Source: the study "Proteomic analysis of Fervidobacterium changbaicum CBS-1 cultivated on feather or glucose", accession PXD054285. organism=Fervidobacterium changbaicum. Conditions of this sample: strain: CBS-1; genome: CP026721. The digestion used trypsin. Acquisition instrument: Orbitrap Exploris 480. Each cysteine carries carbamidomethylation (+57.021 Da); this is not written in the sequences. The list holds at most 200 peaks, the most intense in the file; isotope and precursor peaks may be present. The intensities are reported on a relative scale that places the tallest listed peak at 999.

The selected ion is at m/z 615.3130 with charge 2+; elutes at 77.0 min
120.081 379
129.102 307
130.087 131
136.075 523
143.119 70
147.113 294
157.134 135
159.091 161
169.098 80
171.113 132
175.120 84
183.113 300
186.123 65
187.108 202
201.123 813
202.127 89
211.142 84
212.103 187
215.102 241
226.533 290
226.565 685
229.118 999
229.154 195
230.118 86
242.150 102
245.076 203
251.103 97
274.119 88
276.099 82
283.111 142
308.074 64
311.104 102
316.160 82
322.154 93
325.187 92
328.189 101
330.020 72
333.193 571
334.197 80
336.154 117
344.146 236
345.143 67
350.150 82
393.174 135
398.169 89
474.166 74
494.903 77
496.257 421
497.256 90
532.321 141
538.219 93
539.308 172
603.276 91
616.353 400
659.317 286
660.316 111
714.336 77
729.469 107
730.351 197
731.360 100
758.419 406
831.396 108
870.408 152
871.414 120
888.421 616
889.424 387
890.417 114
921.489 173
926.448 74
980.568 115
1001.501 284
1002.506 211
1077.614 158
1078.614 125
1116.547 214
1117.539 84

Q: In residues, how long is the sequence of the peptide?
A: 10 residues long.

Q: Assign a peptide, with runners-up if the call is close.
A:
1. LDLGTAYYWK (confident, 99%)

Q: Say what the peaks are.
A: 147.113 y1, 333.193 y2, 496.257 y3, 659.317 y4, 730.351 y5, 831.396 y6, 888.421 y7, 1001.501 y8, 1116.547 y9, 229.118 b2, 129.102 y1-H2O, 130.087 y1-NH3, 316.160 y2-NH3, 870.408 y7-H2O, 201.123 a2, 143.119 LG-CO internal, 171.113 LG internal, 322.154 YW-CO internal, 336.154 TAY internal, 350.150 YW internal, 393.174 GTAY internal, 398.169 AYY internal, 136.075 imm. Y, 159.091 imm. W, 202.127 a2 iso1, 334.197 y2 iso1, 497.256 y3 iso1, 660.316 y4 iso1, 731.360 y5 iso1, 871.414 y7-H2O iso1, 889.424 y7 iso1, 1002.506 y8 iso1

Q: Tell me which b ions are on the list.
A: b2.

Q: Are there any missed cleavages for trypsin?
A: No.